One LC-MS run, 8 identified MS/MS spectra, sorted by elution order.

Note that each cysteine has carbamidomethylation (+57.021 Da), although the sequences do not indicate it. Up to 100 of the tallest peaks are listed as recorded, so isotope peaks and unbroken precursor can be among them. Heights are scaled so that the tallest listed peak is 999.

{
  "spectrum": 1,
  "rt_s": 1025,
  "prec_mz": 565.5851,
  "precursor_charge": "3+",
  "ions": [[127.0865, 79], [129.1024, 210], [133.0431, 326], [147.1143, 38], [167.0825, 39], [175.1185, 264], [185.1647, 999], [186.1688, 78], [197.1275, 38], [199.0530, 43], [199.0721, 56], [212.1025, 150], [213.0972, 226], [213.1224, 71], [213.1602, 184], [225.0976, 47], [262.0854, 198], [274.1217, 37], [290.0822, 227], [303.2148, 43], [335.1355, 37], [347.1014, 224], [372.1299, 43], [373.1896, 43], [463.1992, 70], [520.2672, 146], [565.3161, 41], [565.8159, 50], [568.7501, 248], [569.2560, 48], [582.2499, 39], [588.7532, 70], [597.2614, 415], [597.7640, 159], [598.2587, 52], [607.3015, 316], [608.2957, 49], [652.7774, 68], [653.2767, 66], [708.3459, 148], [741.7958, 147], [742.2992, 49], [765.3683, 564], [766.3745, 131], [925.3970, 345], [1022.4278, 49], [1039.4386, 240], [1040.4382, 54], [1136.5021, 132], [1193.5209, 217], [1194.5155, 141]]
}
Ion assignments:
Imm-C(cam): 133.0431
y1: 175.1185
a2: 185.1647
a2 isotope: 186.1688
int. PN: 212.1025
b2: 213.1602
int. CE-CO: 262.0854
int. IC: 274.1217
int. CE: 290.0822
y2: 303.2148
int. CEG: 347.1014
b3: 373.1896
y8++: 463.1992
y4: 520.2672
y10++: 568.7501
y10++ isotope: 569.2560
y11-NH3++: 588.7532
y11++: 597.2614
y11++ isotope: 597.7640
y5: 607.3015
y12-H2O++: 652.7774
y12-H2O++ isotope: 653.2767
y6: 708.3459
y13++: 741.7958
y13++ isotope: 742.2992
y7: 765.3683
y7 isotope: 766.3745
y8: 925.3970
y9-NH3: 1022.4278
y9: 1039.4386
y9 isotope: 1040.4382
y10: 1136.5021
y11: 1193.5209
y11 isotope: 1194.5155
Peptide: VICEGPNCGTSGCKR [very strong]
Intensity explained: 85%; Taxon: Dreissena polymorpha; Residues the ladder does not order: V1-I2, G12-C13

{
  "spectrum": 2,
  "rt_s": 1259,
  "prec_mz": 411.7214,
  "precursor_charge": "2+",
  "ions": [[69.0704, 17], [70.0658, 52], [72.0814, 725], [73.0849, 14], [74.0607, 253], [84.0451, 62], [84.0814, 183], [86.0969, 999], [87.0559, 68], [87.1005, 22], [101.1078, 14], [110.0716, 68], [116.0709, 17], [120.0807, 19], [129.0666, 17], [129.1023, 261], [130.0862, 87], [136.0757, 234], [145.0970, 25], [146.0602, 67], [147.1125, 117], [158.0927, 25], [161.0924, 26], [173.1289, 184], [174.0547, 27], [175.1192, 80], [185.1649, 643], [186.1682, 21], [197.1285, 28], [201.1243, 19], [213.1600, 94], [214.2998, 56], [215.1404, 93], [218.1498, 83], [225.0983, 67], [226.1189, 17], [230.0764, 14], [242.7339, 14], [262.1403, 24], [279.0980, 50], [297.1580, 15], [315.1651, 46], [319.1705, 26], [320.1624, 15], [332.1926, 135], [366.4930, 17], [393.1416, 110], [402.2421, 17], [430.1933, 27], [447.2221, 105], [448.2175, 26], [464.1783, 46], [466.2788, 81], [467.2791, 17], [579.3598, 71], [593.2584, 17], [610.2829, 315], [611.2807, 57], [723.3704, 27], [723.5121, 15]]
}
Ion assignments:
Imm-V: 72.0814
Imm-V isotope: 73.0849
Imm-K-NH3: 84.0814
Imm-L/I: 86.0969
Imm-N: 87.0559
Imm-L/I isotope: 87.1005
Imm-K: 101.1078
y1-H2O: 129.1023
y1-NH3: 130.0862
Imm-Y: 136.0757
y1: 147.1125
a2: 185.1649
a2 isotope: 186.1682
y2-NH3: 201.1243
b2: 213.1600
y2: 218.1498
int. DN: 230.0764
int. YD: 279.0980
y3-NH3: 315.1651
y3: 332.1926
int. YDN: 393.1416
y4-NH3: 430.1933
y4: 447.2221
int. YDNA: 464.1783
y5-NH3: 593.2584
y5: 610.2829
y5 isotope: 611.2807
y6: 723.3704
Peptide: VIYDNAK [very strong]
Intensity explained: 75%; Taxon: Dreissena polymorpha; Residues the ladder does not order: none

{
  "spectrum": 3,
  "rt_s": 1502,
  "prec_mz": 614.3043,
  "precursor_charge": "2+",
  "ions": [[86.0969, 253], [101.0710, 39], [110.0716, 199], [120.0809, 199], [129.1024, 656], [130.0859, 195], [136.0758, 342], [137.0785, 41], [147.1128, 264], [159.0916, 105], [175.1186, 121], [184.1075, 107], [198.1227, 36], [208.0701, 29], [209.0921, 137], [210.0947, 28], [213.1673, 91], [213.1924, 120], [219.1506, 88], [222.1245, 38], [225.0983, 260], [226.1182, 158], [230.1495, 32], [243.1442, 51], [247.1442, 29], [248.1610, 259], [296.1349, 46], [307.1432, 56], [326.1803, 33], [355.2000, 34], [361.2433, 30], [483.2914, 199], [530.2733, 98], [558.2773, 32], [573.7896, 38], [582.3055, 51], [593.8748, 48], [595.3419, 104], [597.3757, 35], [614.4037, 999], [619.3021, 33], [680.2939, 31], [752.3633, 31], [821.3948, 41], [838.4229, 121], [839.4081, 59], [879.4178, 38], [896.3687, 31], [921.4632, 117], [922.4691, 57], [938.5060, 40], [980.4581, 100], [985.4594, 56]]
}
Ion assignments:
Imm-L/I: 86.0969
Imm-Q: 101.0710
Imm-F: 120.0809
y1-H2O: 129.1024
y1-NH3: 130.0859
y1: 147.1128
b2-NH3: 226.1182
y2-H2O: 230.1495
b2: 243.1442
y2: 248.1610
b3-CH4SO: 326.1803
y3: 361.2433
parent-CH4SO++: 582.3055
y5: 595.3419
y7-NH3: 821.3948
y7: 838.4229
y8-CH4SO: 921.4632
y8-CH4SO isotope: 922.4691
b8: 980.4581
y8: 985.4594
Peptide: NKM(+15.99)QDFSITK [very strong]
Intensity explained: 44%; Taxon: Dreissena polymorpha; Residues the ladder does not order: N1-K2, Q4-D5, F6-S7

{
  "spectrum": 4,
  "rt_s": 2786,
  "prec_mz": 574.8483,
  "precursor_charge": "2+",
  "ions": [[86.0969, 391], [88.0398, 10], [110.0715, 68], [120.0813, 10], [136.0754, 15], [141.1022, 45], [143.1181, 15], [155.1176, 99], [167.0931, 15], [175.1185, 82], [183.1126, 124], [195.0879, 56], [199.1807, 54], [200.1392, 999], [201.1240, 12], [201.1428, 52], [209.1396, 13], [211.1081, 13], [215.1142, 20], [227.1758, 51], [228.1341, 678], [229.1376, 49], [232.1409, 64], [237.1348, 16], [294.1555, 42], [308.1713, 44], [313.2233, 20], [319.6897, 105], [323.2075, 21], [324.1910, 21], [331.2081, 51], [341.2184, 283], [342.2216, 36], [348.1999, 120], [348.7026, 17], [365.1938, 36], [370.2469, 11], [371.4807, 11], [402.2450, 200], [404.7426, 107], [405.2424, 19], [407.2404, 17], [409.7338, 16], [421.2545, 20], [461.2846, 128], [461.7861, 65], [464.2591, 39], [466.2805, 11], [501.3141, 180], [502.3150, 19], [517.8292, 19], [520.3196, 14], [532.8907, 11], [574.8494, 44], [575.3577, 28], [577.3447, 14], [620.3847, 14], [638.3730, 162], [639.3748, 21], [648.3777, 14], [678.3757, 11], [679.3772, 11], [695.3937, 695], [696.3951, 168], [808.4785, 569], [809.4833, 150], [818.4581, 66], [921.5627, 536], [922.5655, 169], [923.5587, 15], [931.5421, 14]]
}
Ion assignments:
Imm-L/I: 86.0969
Imm-H: 110.0715
int. GH-CO: 167.0931
y1: 175.1185
int. GH: 195.0879
int. IL-CO: 199.1807
a2: 200.1392
a2 isotope: 201.1428
int. HV-CO: 209.1396
b2-NH3: 211.1081
y2-NH3: 215.1142
int. IL: 227.1758
b2: 228.1341
b2 isotope: 229.1376
y2: 232.1409
int. HV: 237.1348
int. GHV: 294.1555
int. LGH: 308.1713
a3: 313.2233
y6++: 319.6897
b3-H2O: 323.2075
b3-NH3: 324.1910
y3: 331.2081
b3: 341.2184
b3 isotope: 342.2216
y7++: 348.1999
y7++ isotope: 348.7026
int. GHVA: 365.1938
y4: 402.2450
y8++: 404.7426
y8++ isotope: 405.2424
int. LGHV: 407.2404
int. LLGH: 421.2545
y9++: 461.2846
y9++ isotope: 461.7861
y5: 501.3141
y5 isotope: 502.3150
y10++: 517.8292
parent++: 574.8494
a6: 620.3847
y6: 638.3730
y6 isotope: 639.3748
b6: 648.3777
y7: 695.3937
y7 isotope: 696.3951
y8: 808.4785
y8 isotope: 809.4833
y9: 921.5627
y9 isotope: 922.5655
Peptide: NILLGHVAVGR [very strong]
Intensity explained: 92%; Residues the ladder does not order: none

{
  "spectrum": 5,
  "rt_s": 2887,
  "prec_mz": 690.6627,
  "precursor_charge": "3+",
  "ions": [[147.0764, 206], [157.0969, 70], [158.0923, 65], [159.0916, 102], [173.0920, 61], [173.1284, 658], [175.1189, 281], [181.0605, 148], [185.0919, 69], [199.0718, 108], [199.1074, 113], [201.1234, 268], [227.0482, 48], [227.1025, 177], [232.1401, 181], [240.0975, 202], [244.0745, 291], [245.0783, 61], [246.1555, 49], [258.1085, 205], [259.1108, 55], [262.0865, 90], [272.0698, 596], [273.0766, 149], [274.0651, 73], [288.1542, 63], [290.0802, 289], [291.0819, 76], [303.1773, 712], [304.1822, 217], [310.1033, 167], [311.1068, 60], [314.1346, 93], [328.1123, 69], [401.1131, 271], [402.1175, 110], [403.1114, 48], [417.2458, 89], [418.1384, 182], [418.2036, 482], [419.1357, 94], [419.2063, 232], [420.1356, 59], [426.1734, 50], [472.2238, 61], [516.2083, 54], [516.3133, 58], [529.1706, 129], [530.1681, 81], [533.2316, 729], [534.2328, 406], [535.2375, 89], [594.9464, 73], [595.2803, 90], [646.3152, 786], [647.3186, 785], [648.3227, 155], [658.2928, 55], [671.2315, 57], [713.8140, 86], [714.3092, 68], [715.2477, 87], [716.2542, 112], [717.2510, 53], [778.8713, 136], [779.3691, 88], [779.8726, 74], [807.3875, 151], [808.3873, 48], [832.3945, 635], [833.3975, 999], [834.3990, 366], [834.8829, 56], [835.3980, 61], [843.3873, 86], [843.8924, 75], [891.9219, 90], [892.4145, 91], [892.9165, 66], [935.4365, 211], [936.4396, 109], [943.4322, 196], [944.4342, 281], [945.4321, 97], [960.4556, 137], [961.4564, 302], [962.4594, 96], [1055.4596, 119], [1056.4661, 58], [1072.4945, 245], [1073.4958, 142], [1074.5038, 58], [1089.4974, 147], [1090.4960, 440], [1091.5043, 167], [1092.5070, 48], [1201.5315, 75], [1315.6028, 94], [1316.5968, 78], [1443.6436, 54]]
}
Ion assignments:
y1-NH3: 158.0923
a2: 173.1284
y1: 175.1189
b2: 201.1234
b3: 288.1542
int. SPE: 314.1346
y3: 417.2458
int. QCM: 420.1356
y4: 516.3133
y14+++: 594.9464
y14+++ isotope: 595.2803
y10++: 658.2928
y11-NH3++: 713.8140
y11-NH3++ isotope: 714.3092
y12++: 778.8713
y12++ isotope: 779.3691
y12++ 2nd isotope: 779.8726
y6: 807.3875
y6 isotope: 808.3873
y13-NH3++: 834.8829
y13++: 843.3873
y13++ isotope: 843.8924
y14++: 891.9219
y7: 935.4365
y7 isotope: 936.4396
y8-NH3: 1055.4596
y8-NH3 isotope: 1056.4661
y8: 1072.4945
y8 isotope: 1073.4958
y8 2nd isotope: 1074.5038
y9: 1201.5315
y10: 1315.6028
y10 isotope: 1316.5968
y11: 1443.6436
Peptide: SLSPELQNEHQCMVLER [very strong]
Intensity explained: 23%; Taxon: Dreissena polymorpha; Residues the ladder does not order: S1-L2, C12-M13, L15-E16
Probable second peptide in the scan: ECEQWLDDAGR, charge 2, m/z 689.79; its peaks: y2 232.1401, b2 290.0802, y3 303.1773, y4 418.2036, y5 533.2316, y6 646.3152, y7 832.3945, y8 960.4556, y9 1089.4974

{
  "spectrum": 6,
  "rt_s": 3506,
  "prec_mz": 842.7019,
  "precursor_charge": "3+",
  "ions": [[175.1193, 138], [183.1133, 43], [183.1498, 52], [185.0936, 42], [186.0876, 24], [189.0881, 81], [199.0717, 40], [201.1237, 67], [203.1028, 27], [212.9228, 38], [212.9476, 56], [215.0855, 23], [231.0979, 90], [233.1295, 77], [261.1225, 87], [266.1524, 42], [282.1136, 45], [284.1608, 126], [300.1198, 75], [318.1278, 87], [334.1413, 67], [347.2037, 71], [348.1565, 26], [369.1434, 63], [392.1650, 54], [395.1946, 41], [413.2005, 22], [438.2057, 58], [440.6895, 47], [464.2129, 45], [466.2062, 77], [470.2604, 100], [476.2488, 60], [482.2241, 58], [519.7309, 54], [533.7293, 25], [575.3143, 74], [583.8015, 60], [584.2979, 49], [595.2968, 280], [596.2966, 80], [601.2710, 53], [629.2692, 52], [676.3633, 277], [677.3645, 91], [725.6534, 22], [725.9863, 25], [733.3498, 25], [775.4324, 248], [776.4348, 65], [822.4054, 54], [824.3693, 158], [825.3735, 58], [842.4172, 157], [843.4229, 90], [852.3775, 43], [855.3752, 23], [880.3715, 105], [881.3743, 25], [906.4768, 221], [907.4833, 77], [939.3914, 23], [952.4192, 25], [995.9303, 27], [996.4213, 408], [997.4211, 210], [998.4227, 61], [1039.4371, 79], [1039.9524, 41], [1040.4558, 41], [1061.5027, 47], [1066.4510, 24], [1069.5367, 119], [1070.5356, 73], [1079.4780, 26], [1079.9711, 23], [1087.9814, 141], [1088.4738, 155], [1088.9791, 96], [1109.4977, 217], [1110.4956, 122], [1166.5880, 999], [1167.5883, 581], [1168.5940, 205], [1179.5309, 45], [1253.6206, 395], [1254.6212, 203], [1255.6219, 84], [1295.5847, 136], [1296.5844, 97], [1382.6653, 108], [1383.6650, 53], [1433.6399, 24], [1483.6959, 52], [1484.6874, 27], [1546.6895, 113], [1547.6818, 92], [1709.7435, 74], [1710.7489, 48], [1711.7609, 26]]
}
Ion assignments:
y1: 175.1193
b2: 189.0881
b3-H2O: 334.1413
int. YPS: 348.1565
int. PSSGH: 466.2062
y4: 595.2968
y4 isotope: 596.2966
int. PSSGHY: 629.2692
y19+++: 725.6534
y19+++ isotope: 725.9863
y6: 824.3693
y6 isotope: 825.3735
y14++: 855.3752
y7: 939.3914
y16++: 952.4192
y17++: 995.9303
y8: 996.4213
y8 isotope: 997.4211
y8 2nd isotope: 998.4227
y18++: 1039.4371
y19-NH3++: 1079.4780
y19-NH3++ isotope: 1079.9711
y19++: 1087.9814
y19++ isotope: 1088.4738
y19++ 2nd isotope: 1088.9791
y9: 1109.4977
y9 isotope: 1110.4956
y10: 1295.5847
y10 isotope: 1296.5844
y13: 1546.6895
y13 isotope: 1547.6818
y14: 1709.7435
y14 isotope: 1710.7489
y14 2nd isotope: 1711.7609
Peptide: STYPSSGHYGGHWLGDNDSFWR [very strong]
Intensity explained: 33%; Taxon: Dreissena polymorpha; Residues the ladder does not order: S1-T2, G7-H8, G10-H12, N17-D18, S19-W21

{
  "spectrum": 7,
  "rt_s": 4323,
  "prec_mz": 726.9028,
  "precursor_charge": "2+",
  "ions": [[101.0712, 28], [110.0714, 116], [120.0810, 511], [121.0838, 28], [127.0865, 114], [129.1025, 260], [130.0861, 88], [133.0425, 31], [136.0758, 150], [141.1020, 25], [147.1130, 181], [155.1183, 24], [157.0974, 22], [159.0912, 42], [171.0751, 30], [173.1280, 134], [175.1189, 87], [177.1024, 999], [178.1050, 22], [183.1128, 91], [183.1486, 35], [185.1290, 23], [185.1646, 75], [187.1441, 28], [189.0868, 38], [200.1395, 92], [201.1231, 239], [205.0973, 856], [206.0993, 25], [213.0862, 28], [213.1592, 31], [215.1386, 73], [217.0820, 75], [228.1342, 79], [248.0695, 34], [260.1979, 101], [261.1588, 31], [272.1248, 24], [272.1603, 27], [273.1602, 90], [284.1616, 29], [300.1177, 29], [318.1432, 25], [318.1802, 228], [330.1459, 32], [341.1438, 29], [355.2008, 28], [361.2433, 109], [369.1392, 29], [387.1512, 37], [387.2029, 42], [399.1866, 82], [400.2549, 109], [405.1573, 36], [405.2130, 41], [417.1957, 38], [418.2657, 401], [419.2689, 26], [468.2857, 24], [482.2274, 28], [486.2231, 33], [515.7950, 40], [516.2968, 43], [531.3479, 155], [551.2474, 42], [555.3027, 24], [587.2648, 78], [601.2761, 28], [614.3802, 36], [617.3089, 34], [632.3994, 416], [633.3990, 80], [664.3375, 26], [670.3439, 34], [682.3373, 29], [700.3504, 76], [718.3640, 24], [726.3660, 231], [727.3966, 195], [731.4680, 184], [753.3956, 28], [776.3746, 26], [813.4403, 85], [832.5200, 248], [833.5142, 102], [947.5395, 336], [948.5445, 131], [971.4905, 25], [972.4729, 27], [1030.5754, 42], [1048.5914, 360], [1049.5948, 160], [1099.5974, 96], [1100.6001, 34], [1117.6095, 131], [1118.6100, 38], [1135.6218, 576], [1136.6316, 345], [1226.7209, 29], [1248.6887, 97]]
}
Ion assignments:
Imm-F: 120.0810
Imm-F isotope: 121.0838
y1-H2O: 129.1025
y1-NH3: 130.0861
y1: 147.1130
int. ST-H2O: 171.0751
int. LS-CO: 173.1280
a2: 177.1024
a2 isotope: 178.1050
int. LS-H2O: 183.1128
int. TI-CO: 187.1441
int. ST: 189.0868
int. LS: 201.1231
b2: 205.0973
b2 isotope: 206.0993
int. TI: 215.1386
int. TD: 217.0820
y2: 260.1979
int. FL: 261.1588
int. TIG: 272.1603
b3: 318.1802
y3: 361.2433
b4-H2O: 387.2029
y4-H2O: 400.2549
b4: 405.2130
int. LSTD: 417.1957
y4: 418.2657
y4 isotope: 419.2689
y10-H2O++: 515.7950
y10-H2O++ isotope: 516.2968
y5: 531.3479
y6-H2O: 614.3802
y6: 632.3994
y6 isotope: 633.3990
y7: 731.4680
y8: 832.5200
y9: 947.5395
y9 isotope: 948.5445
y10-H2O: 1030.5754
y10: 1048.5914
y10 isotope: 1049.5948
y11-H2O: 1117.6095
y11-H2O isotope: 1118.6100
y11: 1135.6218
y11 isotope: 1136.6316
Peptide: GFLSTDTVTIGTLK [very strong]
Intensity explained: 73%; Taxon: Dreissena polymorpha; Residues the ladder does not order: G1-F2

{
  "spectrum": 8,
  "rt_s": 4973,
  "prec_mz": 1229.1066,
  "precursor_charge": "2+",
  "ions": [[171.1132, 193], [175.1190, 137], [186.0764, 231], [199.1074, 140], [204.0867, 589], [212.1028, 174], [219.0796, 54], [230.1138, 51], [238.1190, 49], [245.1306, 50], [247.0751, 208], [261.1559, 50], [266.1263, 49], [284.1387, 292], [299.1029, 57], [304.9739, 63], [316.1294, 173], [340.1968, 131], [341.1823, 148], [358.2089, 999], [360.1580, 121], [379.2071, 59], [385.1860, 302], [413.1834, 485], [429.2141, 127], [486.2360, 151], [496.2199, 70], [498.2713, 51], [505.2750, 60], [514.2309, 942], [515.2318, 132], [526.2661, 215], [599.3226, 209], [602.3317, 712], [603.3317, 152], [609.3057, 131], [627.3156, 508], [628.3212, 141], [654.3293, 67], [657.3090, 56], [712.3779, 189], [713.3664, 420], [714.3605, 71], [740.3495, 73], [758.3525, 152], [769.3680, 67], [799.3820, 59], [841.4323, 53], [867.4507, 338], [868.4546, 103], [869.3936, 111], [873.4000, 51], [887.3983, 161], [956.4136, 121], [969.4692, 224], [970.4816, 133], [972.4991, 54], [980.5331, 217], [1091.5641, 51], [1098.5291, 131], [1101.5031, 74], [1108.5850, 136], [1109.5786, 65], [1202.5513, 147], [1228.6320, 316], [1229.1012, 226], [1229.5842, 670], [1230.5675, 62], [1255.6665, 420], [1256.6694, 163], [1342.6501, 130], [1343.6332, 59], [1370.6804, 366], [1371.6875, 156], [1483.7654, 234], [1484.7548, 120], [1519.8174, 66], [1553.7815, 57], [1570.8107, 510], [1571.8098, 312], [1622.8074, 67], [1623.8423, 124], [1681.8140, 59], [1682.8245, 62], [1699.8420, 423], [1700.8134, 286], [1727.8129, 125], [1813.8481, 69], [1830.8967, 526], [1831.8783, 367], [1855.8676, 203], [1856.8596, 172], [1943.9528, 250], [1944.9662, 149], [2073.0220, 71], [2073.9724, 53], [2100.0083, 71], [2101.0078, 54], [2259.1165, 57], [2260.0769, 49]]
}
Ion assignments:
a2: 171.1132
b2: 199.1074
int. PN: 212.1028
int. IM: 245.1306
y2: 261.1559
int. HQ: 266.1263
int. PW: 284.1387
int. WE: 316.1294
y3-H2O: 340.1968
y3-NH3: 341.1823
y3: 358.2089
int. QLH: 379.2071
b3: 385.1860
int. PWE: 413.1834
int. WEI: 429.2141
a4: 486.2360
b4-H2O: 496.2199
y4: 505.2750
b4: 514.2309
b4 isotope: 515.2318
int. PWEI: 526.2661
a5: 599.3226
y5: 602.3317
y5 isotope: 603.3317
b5-H2O: 609.3057
b5: 627.3156
b5 isotope: 628.3212
int. PWEIM: 657.3090
y6-NH3: 713.3664
b6-H2O: 740.3495
b6: 758.3525
y14-H2O++: 841.4323
y7: 867.4507
y7 isotope: 868.4546
b7-H2O: 869.3936
b7: 887.3983
b8-H2O: 956.4136
y16++: 972.4991
y8: 980.5331
y9-NH3: 1091.5641
y9: 1108.5850
y9 isotope: 1109.5786
b10: 1202.5513
parent++: 1229.1012
y10: 1255.6665
y10 isotope: 1256.6694
y11: 1370.6804
y11 isotope: 1371.6875
y12: 1483.7654
y13-NH3: 1553.7815
y13: 1570.8107
y13 isotope: 1571.8098
y14-H2O: 1681.8140
y14-H2O isotope: 1682.8245
y14: 1699.8420
b14: 1727.8129
y15-NH3: 1813.8481
y15: 1830.8967
b15: 1855.8676
b15 isotope: 1856.8596
y16: 1943.9528
y16 isotope: 1944.9662
y17: 2073.0220
b17: 2100.0083
b17 isotope: 2101.0078
y18: 2259.1165
Peptide: TPWEIMESLDFQLHQPFPNK [strong]
Intensity explained: 73%; Taxon: Dreissena polymorpha; Residues the ladder does not order: T1-P2, N19-K20

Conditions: Derived from Dreissena polymorpha. Protein digestion was performed with trypsin. The experiment used Q Exactive HF as its mass spectrometer.